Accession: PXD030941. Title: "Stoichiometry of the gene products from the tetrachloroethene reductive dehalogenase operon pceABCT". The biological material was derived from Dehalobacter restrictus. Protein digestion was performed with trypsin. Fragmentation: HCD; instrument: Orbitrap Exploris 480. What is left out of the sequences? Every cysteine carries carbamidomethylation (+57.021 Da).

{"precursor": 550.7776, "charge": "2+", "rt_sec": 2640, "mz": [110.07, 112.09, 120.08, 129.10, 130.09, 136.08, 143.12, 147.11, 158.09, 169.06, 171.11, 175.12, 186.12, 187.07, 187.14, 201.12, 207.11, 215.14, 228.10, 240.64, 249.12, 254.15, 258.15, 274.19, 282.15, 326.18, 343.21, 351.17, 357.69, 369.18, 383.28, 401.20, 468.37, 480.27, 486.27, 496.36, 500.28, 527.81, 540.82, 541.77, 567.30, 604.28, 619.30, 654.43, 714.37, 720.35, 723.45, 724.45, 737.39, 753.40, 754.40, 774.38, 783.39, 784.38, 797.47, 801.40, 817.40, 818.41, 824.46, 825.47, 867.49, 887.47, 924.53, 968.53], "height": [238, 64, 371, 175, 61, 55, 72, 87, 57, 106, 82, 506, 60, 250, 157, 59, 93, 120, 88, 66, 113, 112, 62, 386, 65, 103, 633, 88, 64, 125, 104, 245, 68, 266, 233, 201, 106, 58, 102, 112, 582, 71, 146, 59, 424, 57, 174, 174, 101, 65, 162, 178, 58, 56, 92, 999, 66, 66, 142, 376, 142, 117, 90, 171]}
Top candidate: EGISFSHPAR, confident, 99%
Elemental formula: C48H73N15O15; Intensity explained: 53%; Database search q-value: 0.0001; Protein: Mg-protoporphyrin IX chelatase (GQ588_01765, A0A857DGW5); Location: 172-181; Observed mass: 1099.541 Da; Order not shown by the fragments: E1-G2, P8-A9
Peak assignments: y1 (175.12) | y3 (343.21) | y4 (480.27) | y5 (567.30) | y6 (714.37) | y6²⁺ (357.69) | y7 (801.40) | y7²⁺ (401.20) | b2 (187.07) | y1-NH3 (158.09) | y3-NH3 (326.18) | y7-H2O (783.39) | y7-NH3 (784.38) | b2-H2O (169.06) | b3-H2O (282.15) | b4-H2O (369.18) | parent-H2O²⁺ (541.77) | internal GI-CO (143.12) | internal GI (171.11) | internal IS (201.12) | internal GIS (258.15) | H immonium (110.07) | R-NH3 immonium (112.09) | F immonium (120.08)